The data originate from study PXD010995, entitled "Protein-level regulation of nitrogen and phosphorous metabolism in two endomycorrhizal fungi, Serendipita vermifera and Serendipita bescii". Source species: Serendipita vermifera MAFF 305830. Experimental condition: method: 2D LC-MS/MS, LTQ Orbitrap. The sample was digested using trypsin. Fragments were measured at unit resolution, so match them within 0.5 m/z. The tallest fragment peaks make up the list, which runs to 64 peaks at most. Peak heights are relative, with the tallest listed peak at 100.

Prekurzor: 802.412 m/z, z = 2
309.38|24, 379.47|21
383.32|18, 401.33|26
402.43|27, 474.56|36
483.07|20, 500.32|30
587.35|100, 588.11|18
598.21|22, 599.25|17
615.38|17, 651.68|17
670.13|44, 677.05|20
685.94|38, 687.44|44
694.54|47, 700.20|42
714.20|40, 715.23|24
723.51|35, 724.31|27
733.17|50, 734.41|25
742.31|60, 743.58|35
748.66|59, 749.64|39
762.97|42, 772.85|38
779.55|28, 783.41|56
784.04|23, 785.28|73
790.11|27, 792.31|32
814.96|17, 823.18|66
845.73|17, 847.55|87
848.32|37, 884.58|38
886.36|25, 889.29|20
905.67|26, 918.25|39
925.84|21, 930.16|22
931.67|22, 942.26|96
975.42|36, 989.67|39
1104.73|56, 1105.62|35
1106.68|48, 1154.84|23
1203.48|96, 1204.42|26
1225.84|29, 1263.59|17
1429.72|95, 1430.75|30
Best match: SAGGQVDAAFINAGGIR
Probability: 0.99
Other contenders: none close
Molecular formula: C68H110N22O23
Matched intensity: 36%
Backbone bonds with an ion: 10 of 16
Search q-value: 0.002
Species: Serendipita vermifera
Neutral mass: 1602.809 Da
Fragment annotation:
309.38|24 "?", 379.47|21 "?"
383.32|18 "b5-H2O", 401.33|26 "b5"
402.43|27 "y4", 474.56|36 "?"
483.07|20 "b6-NH3", 500.32|30 "b6"
587.35|100 "y6", 588.11|18 "?"
598.21|22 "b7-NH3", 599.25|17 "?"
615.38|17 "b7", 651.68|17 "?"
670.13|44 "?", 677.05|20 "?"
685.94|38 "?", 687.44|44 "?"
694.54|47 "?", 700.20|42 "y7"
714.20|40 "?", 715.23|24 "?"
723.51|35 "y15++", 724.31|27 "?"
733.17|50 "?", 734.41|25 "?"
742.31|60 "?", 743.58|35 "?"
748.66|59 "?", 749.64|39 "?"
762.97|42 "?", 772.85|38 "?"
779.55|28 "?", 783.41|56 "?"
784.04|23 "?", 785.28|73 "?"
790.11|27 "?", 792.31|32 "?"
814.96|17 "?", 823.18|66 "?"
845.73|17 "?", 847.55|87 "y8"
848.32|37 "?", 884.58|38 "?"
886.36|25 "b10-H2O", 889.29|20 "?"
905.67|26 "?", 918.25|39 "y9"
925.84|21 "?", 930.16|22 "?"
931.67|22 "?", 942.26|96 "?"
975.42|36 "?", 989.67|39 "y10"
1104.73|56 "y11", 1105.62|35 "y11 M+1"
1106.68|48 "?", 1154.84|23 "?"
1203.48|96 "y12", 1204.42|26 "y12 M+1"
1225.84|29 "?", 1263.59|17 "?"
1429.72|95 "b16", 1430.75|30 "b16 M+1"